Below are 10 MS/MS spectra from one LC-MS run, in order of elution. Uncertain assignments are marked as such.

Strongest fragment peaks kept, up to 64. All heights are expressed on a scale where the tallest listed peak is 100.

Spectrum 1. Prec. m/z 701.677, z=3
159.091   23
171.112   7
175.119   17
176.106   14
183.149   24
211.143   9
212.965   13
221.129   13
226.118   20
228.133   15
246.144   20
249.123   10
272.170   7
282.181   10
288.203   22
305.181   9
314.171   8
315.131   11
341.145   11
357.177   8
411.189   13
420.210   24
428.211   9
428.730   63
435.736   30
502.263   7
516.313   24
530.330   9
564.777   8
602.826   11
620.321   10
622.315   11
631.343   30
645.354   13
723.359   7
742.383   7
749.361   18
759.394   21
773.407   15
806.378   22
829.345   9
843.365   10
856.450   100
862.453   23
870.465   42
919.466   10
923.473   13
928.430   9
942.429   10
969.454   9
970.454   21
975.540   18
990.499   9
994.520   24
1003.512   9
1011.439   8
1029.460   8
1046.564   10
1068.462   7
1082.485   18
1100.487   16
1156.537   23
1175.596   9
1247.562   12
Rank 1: FTAENHE[Methyl]VSAFPQDVEIR, 40% or FTAE[Methyl]NHEVSAFPQDVEIR, 40%
Peaks accounted for for the first candidate:
175.119,y1
221.129,a2
226.118,int. PQ
249.123,b2
288.203,y2
315.131,int. AEN
341.145,int. PQD
420.210,y7-NH3^2+
428.730,y7^2+
502.263,y8^2+
516.313,y4
622.315,y11-NH3^2+
631.343,y5
759.394,y6
843.365,b7
856.450,y7
942.429,b8
1003.512,y8
1011.439,b9-H2O
1029.460,b9
1082.485,b10-H2O
1100.487,b10
1247.562,b11

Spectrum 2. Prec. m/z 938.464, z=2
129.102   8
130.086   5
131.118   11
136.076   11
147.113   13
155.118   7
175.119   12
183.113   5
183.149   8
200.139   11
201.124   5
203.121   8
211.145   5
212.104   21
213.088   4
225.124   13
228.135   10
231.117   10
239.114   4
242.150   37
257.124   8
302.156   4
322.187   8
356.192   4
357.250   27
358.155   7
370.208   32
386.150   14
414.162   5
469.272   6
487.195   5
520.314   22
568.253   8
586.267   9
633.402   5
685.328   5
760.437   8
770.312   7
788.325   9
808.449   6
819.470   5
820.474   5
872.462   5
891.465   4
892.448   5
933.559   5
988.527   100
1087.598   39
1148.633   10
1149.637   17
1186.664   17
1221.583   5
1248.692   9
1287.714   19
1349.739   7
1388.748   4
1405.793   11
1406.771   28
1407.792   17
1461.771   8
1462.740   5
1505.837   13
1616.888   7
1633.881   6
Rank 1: SDPNC[Propionamide]TVVPMPVLEFR isolated at M+1, 99%
Calculated mass: 1873.9066 Da
Peaks accounted for:
175.119,y1
322.187,y2
386.150,int. PNC[Propionamide]
414.162,b4
487.195,int. PNC[Propionamide]T
586.267,int. PNC[Propionamide]TV
760.437,y6
770.312,b7-H2O
788.325,b7
988.527,y8
1087.598,y9
1186.664,y10
1287.714,y11
1461.771,y12

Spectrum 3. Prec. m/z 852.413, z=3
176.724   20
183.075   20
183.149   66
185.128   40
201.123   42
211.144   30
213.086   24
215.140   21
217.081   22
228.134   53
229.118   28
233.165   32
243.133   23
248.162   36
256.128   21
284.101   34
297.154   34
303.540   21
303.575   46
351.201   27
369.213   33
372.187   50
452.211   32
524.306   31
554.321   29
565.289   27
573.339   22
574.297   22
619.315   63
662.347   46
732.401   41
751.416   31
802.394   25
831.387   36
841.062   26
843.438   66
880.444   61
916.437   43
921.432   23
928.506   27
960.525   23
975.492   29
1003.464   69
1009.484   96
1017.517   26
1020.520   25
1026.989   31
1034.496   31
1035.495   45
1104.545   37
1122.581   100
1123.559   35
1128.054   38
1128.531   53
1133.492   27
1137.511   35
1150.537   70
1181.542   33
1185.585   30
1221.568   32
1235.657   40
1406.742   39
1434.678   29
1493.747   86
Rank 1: INSVAPGTIYSETAFSNYDYLTK isolated at M+1, 50% or IN[Deamidated]SVAPGTIYSETAFSNYDYLTK, 20%
Peaks accounted for for the first candidate:
228.134,b2
248.162,y2
256.128,int. PGT
297.154,b3-H2O
369.213,int. PGTI
372.187,int. NSVA
524.306,y4
565.289,b6-NH3
802.394,y6
916.437,y7
1003.464,y8
1026.989,y18-NH3^2+
1035.495,y18^2+
1133.492,y9-NH3
1150.537,y9
1221.568,y10

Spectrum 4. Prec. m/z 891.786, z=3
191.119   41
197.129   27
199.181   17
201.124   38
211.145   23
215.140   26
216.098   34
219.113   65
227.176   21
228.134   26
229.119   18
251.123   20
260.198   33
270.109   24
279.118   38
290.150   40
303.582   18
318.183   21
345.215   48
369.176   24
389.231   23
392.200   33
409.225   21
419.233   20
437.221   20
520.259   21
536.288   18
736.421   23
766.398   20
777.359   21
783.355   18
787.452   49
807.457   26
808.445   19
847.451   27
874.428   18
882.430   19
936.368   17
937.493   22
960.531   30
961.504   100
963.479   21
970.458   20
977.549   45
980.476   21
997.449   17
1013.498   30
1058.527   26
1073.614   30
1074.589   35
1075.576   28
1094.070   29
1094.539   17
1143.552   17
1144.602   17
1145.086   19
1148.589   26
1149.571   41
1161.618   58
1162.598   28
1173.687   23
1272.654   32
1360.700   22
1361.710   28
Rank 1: AFAFVTFADDQVAQSLC[Propionamide]GEDLIIK isolated at M+1, 90%
Calculated mass: 2671.3204 Da
Peaks accounted for:
191.119,a2
219.113,b2
260.198,y2
290.150,b3
318.183,int. AFV
409.225,a4
437.221,b4
536.288,b5
766.398,b7-H2O
787.452,y7
961.504,y8
970.458,b9
1074.589,y9
1144.602,y10-NH3
1161.618,y10
1272.654,y11-NH3
1360.700,y12
1361.710,y12 isotope

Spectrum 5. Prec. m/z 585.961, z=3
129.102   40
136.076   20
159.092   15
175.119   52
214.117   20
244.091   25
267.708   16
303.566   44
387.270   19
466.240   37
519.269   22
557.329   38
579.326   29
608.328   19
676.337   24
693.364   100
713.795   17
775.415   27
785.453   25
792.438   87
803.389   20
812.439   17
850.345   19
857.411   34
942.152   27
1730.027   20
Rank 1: WDLC[Propionamide]NFLVNIQYR isolated at M+1, 98%
Calculated mass: 1753.8610 Da
Peaks accounted for:
136.076,imm. Y
159.092,imm. W
175.119,y1
214.117,int. VN
466.240,y3
579.326,y4
676.337,y5-NH3
693.364,y5
775.415,y6-NH3
792.438,y6
850.345,b6

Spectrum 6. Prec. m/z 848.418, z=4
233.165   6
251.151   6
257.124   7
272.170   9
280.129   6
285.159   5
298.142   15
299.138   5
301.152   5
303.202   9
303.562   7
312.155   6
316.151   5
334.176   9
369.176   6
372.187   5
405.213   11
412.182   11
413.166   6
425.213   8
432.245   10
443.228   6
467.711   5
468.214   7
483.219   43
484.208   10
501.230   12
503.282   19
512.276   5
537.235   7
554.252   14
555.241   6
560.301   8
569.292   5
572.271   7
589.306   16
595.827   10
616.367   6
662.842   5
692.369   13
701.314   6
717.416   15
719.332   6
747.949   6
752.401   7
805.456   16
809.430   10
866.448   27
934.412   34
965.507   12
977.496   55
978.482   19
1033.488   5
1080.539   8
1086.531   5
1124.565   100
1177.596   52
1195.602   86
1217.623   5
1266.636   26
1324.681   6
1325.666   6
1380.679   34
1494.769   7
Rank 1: not identified

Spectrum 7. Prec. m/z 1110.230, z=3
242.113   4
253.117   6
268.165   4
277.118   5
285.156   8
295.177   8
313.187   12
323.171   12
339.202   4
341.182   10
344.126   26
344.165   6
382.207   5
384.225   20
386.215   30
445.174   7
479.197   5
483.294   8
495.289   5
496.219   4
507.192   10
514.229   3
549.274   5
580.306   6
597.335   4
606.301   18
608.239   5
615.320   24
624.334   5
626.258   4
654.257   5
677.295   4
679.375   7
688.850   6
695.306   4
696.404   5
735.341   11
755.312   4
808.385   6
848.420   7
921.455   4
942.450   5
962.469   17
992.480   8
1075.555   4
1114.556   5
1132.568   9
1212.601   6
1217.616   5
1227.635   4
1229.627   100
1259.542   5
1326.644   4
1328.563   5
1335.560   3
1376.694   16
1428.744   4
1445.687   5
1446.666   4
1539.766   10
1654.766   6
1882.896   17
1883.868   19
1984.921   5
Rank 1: VVNAVGGVSFLDSVTPMDYFPGLNLEGYPNR isolated at M+1, 90%
Calculated mass: 3326.6282 Da
Peaks accounted for:
268.165,int. PGL
285.156,int. VNA
295.177,b3-H2O
313.187,b3
344.126,int. PMD
382.207,int. PGLN
384.225,b4
386.215,y3
445.174,int. TPMD
483.294,b5
495.289,int. PGLNL
507.192,int. PMDY
549.274,y4
580.306,b7-NH3
597.335,b7
606.301,y5
615.320,y11^2+
624.334,int. PGLNLE
654.257,int. PMDYF
679.375,b8-NH3
688.850,y12^2+
696.404,b8
735.341,y6
848.420,y7
962.469,y8
992.480,y17^2+
1075.555,y9
1114.556,y10-H2O
1132.568,y10
1212.601,y11-NH3
1227.635,b13-H2O
1229.627,y11
1376.694,y12
1428.744,b15-NH3
1539.766,y13
1654.766,y14
1882.896,y16

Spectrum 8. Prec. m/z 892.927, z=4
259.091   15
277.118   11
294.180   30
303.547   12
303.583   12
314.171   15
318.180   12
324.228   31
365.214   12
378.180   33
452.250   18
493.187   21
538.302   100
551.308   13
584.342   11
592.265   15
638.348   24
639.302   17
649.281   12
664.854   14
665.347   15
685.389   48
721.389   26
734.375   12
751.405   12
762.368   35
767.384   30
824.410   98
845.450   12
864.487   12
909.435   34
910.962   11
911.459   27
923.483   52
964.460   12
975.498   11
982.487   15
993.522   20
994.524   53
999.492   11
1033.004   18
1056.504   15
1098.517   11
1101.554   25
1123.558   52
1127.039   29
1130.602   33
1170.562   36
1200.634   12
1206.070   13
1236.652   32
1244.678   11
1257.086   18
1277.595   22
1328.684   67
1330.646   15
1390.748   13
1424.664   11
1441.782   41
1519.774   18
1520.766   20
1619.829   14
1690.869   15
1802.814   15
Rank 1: YAEEVGIFFTASGMDEMAVEFLHELNVPFFK isolated at M+1, 99%
Calculated mass: 3566.6778 Da
Peaks accounted for:
294.180,y2
318.180,int. GIF
493.187,b4
538.302,y4
592.265,b5
649.281,b6
734.375,y6-NH3
751.405,y6
762.368,b7
845.450,y14^2+
864.487,y7
909.435,b8
910.962,y15^2+
911.459,y15^2+ isotope
975.498,y16^2+
993.522,y8
994.524,y8 isotope
1033.004,y17^2+
1056.504,b9
1098.517,y18^2+
1127.039,y19^2+
1130.602,y9
1170.562,y20^2+
1206.070,y21^2+
1390.748,y11
1519.774,y12
1520.766,y12 isotope

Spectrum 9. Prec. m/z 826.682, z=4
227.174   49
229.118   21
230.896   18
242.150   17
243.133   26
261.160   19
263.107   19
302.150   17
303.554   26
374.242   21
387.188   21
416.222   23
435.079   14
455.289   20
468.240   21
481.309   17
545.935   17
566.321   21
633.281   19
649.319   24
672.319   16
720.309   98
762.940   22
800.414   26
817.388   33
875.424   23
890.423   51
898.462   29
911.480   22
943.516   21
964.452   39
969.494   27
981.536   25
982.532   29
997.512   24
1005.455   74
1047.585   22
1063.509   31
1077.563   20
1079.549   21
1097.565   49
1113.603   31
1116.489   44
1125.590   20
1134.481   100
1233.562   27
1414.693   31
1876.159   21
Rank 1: ILFLGAGEAALGIANLIVMAMVEN[Deamidated]GLSEEEAR isolated at M+1, 90%
Calculated mass: 3301.6938 Da
Peaks accounted for:
227.174,b2
242.150,int. LGA
302.150,int. VMA
374.242,b3
387.188,int. GLSE
633.281,y5
720.309,y6
890.423,y8
943.516,b10
1005.455,y9
1116.489,y10-H2O
1134.481,y10
1233.562,y11

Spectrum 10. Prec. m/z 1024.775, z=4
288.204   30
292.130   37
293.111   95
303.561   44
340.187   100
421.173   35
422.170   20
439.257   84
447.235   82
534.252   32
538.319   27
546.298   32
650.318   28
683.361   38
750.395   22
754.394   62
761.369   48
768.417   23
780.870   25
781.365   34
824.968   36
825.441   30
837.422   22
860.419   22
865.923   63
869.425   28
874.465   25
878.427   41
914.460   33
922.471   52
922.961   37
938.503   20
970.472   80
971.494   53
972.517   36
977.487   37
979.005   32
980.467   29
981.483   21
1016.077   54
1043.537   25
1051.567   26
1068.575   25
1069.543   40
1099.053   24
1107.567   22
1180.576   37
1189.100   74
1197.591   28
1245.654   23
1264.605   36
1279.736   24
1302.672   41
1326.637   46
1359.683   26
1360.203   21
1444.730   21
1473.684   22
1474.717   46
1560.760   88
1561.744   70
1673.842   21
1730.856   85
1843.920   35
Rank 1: EYFPIEVVTEGLLNIYQELLGLSFEQVTDAHVWNK isolated at M+2, 90% or EYFPIEVVTEGLLN[Deamidated]IYQELLGLSFEQVTDAHVWNK isolated at M+1, 5%
Calculated mass: 4093.0724 Da
Peaks accounted for for the first candidate:
292.130,int. YQ
293.111,b2
340.187,int. PIE
421.173,int. YQE
422.170,b3-H2O
439.257,int. PIEV
447.235,y3
534.252,int. IYQE
538.319,int. PIEVV
546.298,y4
650.318,b5
683.361,y5
754.394,y6
780.870,y13^2+
781.365,y13^2+ isotope
837.422,y14^2+
860.419,b7-H2O
865.923,y15^2+
869.425,y7
878.427,b7
922.471,y16^2+
970.472,y8
977.487,b8
979.005,y17^2+
1043.537,y18^2+
1069.543,y9
1099.053,y19-NH3^2+
1107.567,y19^2+
1180.576,y10-NH3
1189.100,y20^2+
1197.591,y10
1245.654,y21^2+
1264.605,b11
1302.672,y22^2+
1326.637,y11
1359.683,b12-H2O
1473.684,y12
1560.760,y13
1673.842,y14
1730.856,y15
1843.920,y16

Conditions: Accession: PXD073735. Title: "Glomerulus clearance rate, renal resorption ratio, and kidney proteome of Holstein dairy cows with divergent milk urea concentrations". The biological source of the sample is Bos taurus. Sample details: strain: German Holstein; material: kidney cortex and medulla; medium: total mixed ration, 15% crude protein. Cleavage enzyme: trypsin. Tandem mass spectra were obtained on Q Exactive HF.